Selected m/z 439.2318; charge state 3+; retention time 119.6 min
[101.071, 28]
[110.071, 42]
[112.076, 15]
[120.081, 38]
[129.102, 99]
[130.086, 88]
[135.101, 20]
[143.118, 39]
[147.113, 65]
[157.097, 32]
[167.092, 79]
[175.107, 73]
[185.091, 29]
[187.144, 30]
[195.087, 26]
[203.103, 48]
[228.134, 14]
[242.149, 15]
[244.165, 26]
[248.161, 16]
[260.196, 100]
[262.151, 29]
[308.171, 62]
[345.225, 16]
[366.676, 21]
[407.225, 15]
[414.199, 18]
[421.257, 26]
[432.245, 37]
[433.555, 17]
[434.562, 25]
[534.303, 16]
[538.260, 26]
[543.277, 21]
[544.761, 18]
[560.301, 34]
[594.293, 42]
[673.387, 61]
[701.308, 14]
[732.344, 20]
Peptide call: KVENLH(+57.02)FESR
ID confidence: 0.75
Peaks accounted for:
* 262.151 = y2 +SR
* 538.260 = y4 +FE
* 732.344 = y5 +H(+57.02)
* 366.676 = y5²⁺
* 544.761 = y8²⁺ +ENL
* 594.293 = y9²⁺ +V
* 433.555 = prec-NH3³⁺
* 110.071 = imm(H)
* 120.081 = imm(F)

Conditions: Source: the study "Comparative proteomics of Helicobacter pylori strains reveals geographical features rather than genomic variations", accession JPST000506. Protease for the digest: trypsin.